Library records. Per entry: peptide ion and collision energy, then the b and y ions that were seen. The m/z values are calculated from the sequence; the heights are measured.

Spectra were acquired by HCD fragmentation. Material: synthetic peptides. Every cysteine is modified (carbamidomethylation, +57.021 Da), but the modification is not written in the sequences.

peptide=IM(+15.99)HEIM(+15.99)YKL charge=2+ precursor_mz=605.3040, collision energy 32
260.197	61 y2
261.127	48 b2
398.186	23 b3
475.244	88 y7(2+)
527.228	51 b4
548.762	51 y8(2+)
570.296	39 y4
640.312	45 b5
787.348	59 b6
812.422	27 y6
949.481	100 y7

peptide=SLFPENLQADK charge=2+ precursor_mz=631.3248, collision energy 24
201.123	36 b2
262.140	1 y2
333.177	2 y3
348.192	18 b3
457.733	52 y8(2+)
461.235	2 y4
531.267	88 y9(2+)
688.362	3 y6
817.405	4 y7
914.458	100 y8
1061.526	18 y9

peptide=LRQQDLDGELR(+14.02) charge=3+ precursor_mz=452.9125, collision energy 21
189.135	2 y1
244.645	2 y4(2+)
263.658	3 b4(2+)
270.192	6 b2
302.158	6 y5(2+)
302.219	17 y2
321.172	40 b5(2+)
358.701	4 y6(2+)
377.714	15 b6(2+)
398.251	1 b3
431.261	5 y3
435.227	20 b7(2+)
488.283	50 y4
526.310	8 b4
528.259	1 b9(2+)
603.310	100 y5
622.323	5 y10(2+)
641.337	60 b5
716.394	13 y6
754.421	9 b6
831.421	2 y7
869.448	2 b7

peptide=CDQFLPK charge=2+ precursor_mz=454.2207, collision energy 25
147.113	12 y1
244.166	100 y2
276.065	15 b2
357.250	14 y3
404.123	17 b3
504.318	12 y4
551.192	22 b4
632.377	18 y5
664.276	11 b5
747.404	16 y6
761.329	2 b6

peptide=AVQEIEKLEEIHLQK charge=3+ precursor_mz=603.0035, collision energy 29
147.113	21 y1
171.113	66 b2
263.161	5 y4(2+)
275.171	20 y2
299.171	23 b3
319.703	10 y5(2+)
384.224	3 y6(2+)
388.255	25 y3
428.214	13 b4
448.745	2 y7(2+)
505.287	7 y8(2+)
525.314	33 y4
541.298	48 b5
569.335	21 y9(2+)
585.306	5 b10(2+)
633.856	26 y10(2+)
638.398	18 y5
670.341	5 b6
690.398	39 y11(2+)
710.378	7 b12(2+)
754.920	80 y12(2+)
766.920	3 b13(2+)
767.441	20 y6
798.436	3 b7
818.949	100 y13(2+)
830.949	3 b14(2+)
868.483	5 y14(2+)
896.484	21 y7
911.520	3 b8
1009.568	20 y8
1040.562	3 b9
1137.663	7 y9
1169.605	2 b10
1266.705	5 y10
1282.689	2 b11
1379.789	2 y11